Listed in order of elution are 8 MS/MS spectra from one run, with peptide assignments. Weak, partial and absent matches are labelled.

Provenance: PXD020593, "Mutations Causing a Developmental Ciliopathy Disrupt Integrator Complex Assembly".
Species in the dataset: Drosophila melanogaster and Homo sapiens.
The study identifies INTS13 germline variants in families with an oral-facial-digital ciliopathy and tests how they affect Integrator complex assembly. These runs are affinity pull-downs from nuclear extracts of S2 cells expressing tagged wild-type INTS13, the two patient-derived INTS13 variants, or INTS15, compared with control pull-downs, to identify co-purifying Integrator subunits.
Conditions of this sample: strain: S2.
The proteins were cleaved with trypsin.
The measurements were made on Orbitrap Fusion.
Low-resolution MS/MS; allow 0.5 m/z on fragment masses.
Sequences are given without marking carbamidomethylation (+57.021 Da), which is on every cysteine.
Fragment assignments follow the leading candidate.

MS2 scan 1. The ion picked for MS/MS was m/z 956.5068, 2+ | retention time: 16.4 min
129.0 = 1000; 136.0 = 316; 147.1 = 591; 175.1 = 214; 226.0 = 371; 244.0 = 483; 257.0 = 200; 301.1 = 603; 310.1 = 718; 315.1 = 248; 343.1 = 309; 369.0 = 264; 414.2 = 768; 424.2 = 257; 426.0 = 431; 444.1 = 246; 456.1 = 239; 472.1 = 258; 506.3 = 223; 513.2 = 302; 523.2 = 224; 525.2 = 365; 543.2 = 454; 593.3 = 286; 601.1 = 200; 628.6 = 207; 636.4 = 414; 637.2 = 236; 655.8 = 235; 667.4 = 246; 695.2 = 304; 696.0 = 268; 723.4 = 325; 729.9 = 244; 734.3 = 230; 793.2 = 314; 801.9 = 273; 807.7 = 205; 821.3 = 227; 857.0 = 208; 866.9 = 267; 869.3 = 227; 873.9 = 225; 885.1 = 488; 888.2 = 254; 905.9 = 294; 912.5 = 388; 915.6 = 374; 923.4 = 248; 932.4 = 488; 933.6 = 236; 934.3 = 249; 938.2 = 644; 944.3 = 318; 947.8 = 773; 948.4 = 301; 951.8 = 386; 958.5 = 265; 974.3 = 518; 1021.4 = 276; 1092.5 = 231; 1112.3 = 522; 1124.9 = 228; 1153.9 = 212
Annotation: y1 +K (147.1) | y2 +Y (310.1) | y4 +NV (523.2) | y6 +TV (723.4) | y9 +LQQ (1092.5) | y13^2+ (793.2) | y14^2+ +Q (857.0) | b4 (456.1) | b14^2+ (801.9) | y1-H2O (129.0) | y4-NH3 (506.3) | prec-H2O^2+ (947.8) | imm. Y (136.0)
Putative peptide: AQQQINHLQQTVNVYK
Posterior probability: 99%

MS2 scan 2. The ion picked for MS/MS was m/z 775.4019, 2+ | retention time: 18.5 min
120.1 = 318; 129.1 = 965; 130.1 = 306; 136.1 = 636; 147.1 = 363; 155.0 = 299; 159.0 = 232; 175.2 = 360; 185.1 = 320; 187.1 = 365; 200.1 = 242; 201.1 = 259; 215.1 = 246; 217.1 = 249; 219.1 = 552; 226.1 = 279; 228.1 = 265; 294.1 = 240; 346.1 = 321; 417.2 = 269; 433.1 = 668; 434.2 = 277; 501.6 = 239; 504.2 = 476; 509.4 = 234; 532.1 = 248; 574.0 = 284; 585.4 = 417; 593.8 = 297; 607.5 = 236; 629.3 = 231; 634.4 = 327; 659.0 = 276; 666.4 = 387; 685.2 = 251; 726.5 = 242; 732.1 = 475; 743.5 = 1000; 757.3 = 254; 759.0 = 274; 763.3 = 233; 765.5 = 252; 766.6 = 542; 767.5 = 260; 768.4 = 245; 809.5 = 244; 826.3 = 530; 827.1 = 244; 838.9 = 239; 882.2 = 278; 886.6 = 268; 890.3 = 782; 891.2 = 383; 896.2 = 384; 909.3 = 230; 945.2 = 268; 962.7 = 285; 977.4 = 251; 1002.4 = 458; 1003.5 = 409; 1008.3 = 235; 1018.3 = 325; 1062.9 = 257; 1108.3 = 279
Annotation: y1 +K (147.1) | y2 +M[+15.9949] (294.1) | y7 (890.3) | y8 +K (1018.3) | y11^2+ +VDV (666.4) | b2 +FA (219.1) | b4 +VD (433.1) | b5 +V (532.1) | b7 +KP (757.3) | y1-H2O (129.1) | b2-H2O (201.1) | a5 (504.2) | prec-H2O^2+ (766.6) | y7 isotope (891.2)
Putative peptide: FAVDVKPEEIQM[+15.9949]K
Posterior probability: 98%

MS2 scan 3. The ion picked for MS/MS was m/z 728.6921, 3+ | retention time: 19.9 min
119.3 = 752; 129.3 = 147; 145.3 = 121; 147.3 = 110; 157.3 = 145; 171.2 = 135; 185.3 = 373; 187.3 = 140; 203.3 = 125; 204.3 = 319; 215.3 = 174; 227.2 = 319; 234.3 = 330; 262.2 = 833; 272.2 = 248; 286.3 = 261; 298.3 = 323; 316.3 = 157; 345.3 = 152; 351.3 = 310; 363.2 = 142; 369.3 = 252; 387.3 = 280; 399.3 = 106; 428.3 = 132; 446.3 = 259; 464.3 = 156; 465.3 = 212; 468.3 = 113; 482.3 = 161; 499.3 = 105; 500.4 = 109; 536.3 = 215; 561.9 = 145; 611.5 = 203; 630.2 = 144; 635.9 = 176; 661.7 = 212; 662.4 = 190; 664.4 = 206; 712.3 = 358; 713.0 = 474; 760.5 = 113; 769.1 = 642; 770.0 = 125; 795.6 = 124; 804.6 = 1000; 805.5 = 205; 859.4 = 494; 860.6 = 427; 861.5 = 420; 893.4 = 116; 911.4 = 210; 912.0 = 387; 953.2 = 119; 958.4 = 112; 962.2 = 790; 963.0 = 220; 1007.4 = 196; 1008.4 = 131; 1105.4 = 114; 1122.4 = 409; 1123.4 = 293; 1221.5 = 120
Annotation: y1 +K (147.3) | y2 +G (204.3) | y3 +F (351.3) | y4 +N (465.3) | y5 +A (536.3) | y6 +K (664.4) | y8 +ND (893.4) | y9 +N (1007.4) | y10 +D (1122.4) | y10^2+ (561.9) | y11 +V (1221.5) | y11^2+ (611.5) | y13^2+ +TT (712.3) | y14^2+ +L (769.1) | y15^2+ +A (804.6) | y18^2+ +TTL (962.2) | b2 +TC (262.2) | b3 +T (363.2) | b4 +T (464.3) | y15-H2O^2+ (795.6) | y18-H2O^2+ (953.2) | b3-H2O (345.3) | b4-H2O (446.3) | a2 (234.3) | y9 isotope (1008.4) | y10 isotope (1123.4)
Putative peptide: TCTTLALTTVDNNDKANFGK
Posterior probability: 99%

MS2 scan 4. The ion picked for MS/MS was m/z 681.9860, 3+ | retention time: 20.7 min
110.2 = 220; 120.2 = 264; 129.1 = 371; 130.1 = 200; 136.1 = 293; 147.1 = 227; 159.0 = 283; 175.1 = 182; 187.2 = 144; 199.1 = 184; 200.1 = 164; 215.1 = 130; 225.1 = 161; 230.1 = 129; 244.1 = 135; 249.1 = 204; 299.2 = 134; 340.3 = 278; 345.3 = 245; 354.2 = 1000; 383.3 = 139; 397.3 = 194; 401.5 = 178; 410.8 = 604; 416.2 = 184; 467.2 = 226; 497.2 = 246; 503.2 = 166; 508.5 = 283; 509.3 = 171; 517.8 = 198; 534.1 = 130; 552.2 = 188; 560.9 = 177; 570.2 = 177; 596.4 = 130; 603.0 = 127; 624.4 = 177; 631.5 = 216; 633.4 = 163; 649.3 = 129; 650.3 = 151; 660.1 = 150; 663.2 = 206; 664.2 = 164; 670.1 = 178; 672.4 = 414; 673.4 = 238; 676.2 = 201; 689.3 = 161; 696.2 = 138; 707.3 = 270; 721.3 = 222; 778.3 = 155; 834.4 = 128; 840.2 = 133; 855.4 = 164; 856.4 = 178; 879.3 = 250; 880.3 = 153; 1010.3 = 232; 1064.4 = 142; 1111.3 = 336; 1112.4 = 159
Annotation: y1 +K (147.1) | y6 (663.2) | y7 +D (778.3) | y8 +T (879.3) | y9 +M (1010.3) | y10 +T (1111.3) | b2 +HS (225.1) | b5 +LMT (570.2) | b6 +H (707.3) | b6^2+ (354.2) | b7^2+ +L (410.8) | b8^2+ +L (467.2) | b9^2+ +T (517.8) | y1-H2O (129.1) | b5-H2O (552.2) | b6-H2O (689.3) | prec-H2O^3+ (676.2) | y8 isotope (880.3) | y10 isotope (1112.4)
Putative peptide: HSLMTHLLTMTDNSDAEK
Posterior probability: 99%

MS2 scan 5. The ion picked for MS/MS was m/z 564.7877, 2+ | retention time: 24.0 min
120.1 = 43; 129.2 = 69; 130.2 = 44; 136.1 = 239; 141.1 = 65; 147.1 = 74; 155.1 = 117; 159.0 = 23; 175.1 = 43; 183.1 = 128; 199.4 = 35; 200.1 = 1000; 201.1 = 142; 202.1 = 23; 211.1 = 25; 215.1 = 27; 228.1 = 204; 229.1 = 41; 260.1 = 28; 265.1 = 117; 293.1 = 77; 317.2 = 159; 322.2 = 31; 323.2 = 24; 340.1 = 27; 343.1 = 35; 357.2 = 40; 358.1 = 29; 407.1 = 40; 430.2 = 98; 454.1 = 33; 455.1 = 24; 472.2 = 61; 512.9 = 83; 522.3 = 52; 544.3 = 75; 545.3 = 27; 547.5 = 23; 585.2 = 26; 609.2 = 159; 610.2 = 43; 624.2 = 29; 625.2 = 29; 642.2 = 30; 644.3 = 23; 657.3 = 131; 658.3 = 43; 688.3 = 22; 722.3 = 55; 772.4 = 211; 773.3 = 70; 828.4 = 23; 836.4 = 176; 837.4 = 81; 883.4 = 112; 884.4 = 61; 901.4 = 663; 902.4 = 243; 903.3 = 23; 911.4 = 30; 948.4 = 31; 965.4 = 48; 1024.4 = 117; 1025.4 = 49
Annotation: y1 +R (175.1) | y2 +F (322.2) | y4 +SI (522.3) | y5 +S (609.2) | y6 +L (722.3) | y7 +N (836.4) | y8 +E (965.4) | b2 +YE (293.1) | b3 +N (407.1) | y8-NH3 (948.4) | a2 (265.1) | imm. F (120.1) | y5 isotope (610.2) | y7 isotope (837.4)
Putative peptide: YENLSSIFR
Posterior probability: 90%

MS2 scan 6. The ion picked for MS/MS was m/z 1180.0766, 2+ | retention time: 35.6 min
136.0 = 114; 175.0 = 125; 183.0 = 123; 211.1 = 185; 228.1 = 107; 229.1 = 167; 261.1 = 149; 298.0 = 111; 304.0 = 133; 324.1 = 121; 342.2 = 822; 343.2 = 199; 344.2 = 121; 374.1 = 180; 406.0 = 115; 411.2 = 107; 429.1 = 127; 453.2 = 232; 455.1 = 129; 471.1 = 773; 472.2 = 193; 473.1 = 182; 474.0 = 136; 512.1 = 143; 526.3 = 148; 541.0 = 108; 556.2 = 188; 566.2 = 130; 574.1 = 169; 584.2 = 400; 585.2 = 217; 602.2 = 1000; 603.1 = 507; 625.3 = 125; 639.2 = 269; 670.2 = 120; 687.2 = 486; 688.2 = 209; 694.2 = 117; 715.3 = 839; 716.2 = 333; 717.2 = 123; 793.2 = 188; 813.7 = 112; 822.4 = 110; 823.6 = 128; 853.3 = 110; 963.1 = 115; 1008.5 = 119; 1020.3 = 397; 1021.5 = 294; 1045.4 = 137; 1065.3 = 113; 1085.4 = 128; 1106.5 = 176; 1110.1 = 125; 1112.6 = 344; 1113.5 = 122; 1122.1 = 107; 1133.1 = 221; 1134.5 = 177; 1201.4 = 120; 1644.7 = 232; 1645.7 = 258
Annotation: y1 +R (175.0) | y2 +E (304.0) | y7 (793.2) | y9 +GI (963.1) | y10 +G (1020.3) | y16 (1644.7) | b2 +MP (229.1) | b3 +L (342.2) | b5 +ME (602.2) | b6 +I (715.3) | b2-H2O (211.1) | b3-H2O (324.1) | b4-H2O (455.1) | b5-H2O (584.2) | a5 (574.1) | a6 (687.2) | a10 (1085.4) | b5 isotope (603.1) | b6 isotope (716.2) | y10 isotope (1021.5) | y16 isotope (1645.7)
Putative peptide: MPLMEIPATELIGGISGESEER
Posterior probability: 99%

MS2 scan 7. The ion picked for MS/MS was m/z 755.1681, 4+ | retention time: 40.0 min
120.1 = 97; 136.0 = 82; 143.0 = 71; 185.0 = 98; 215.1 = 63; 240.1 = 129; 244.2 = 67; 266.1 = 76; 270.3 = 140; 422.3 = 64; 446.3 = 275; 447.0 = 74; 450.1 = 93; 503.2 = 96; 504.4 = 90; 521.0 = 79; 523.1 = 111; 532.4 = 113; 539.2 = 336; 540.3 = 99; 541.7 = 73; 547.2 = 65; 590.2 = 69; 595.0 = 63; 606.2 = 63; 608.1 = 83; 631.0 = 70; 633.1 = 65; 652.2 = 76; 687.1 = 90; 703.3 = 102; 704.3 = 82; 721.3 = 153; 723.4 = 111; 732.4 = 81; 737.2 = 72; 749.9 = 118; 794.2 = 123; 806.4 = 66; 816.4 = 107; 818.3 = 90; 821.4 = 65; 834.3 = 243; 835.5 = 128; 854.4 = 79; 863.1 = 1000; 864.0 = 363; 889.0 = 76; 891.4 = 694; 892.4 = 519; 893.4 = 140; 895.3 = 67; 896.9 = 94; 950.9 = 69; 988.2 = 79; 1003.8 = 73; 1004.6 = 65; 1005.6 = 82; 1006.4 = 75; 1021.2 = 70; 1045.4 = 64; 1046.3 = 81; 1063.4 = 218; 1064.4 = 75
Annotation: y5 (539.2) | y5^2+ (270.3) | y6 +L (652.2) | y7 +A (723.4) | y9 +PA (891.4) | y9^2+ (446.3) | y18^2+ (863.1) | b12 (1063.4) | b12^2+ (532.4) | b21^2+ (950.9) | b12-H2O (1045.4) | a2 (143.0) | a9 or y8 (794.2) | y5 isotope (540.3) | b12 isotope (1064.4)
Putative peptide: AVAAM[+15.9949]TSSSLAGMVPPAALASILPAALPVAPR
Posterior probability: 80%
Lower-ranked matches: AVAAMTSSSLAGM[+15.9949]VPPAALASILPAALPVAPR (10%)
The peaks do not settle the modification site.

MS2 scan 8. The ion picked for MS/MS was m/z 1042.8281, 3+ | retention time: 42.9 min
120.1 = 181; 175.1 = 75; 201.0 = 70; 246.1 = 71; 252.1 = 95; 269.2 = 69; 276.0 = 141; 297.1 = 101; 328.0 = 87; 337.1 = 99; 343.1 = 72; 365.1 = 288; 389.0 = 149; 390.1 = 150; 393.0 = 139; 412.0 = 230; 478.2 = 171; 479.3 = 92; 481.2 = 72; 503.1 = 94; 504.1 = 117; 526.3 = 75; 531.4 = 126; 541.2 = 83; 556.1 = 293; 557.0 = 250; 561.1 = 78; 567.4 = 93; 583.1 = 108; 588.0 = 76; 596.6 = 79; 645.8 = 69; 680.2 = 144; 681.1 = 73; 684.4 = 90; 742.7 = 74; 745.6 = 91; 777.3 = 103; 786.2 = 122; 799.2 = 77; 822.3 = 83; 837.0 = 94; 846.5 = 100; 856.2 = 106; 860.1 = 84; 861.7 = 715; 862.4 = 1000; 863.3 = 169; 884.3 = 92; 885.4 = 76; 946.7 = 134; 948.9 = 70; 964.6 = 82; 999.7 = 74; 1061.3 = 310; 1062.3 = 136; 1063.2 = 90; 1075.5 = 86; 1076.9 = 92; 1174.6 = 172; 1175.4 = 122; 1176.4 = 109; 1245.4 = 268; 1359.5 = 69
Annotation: y1 +R (175.1) | y2 +A (246.1) | y3 +F (393.0) | y4 +Y (556.1) | y5^2+ +V (328.0) | y6 +M (786.2) | y10 (1245.4) | y15^2+ (862.4) | b2 +CD (276.0) | b3 +I (389.0) | b4 +N (503.1) | b4^2+ (252.1) | b7 +PAQ (799.2) | b5-NH3 (583.1) | y8^2+ or b9^2+ (531.4) | y8 or b9 (1061.3) | y9 or b10 (1174.6) | imm. F (120.1)
Putative peptide: CDINPAQDFIETPPGILALDCMVYFAR
Posterior probability: 99%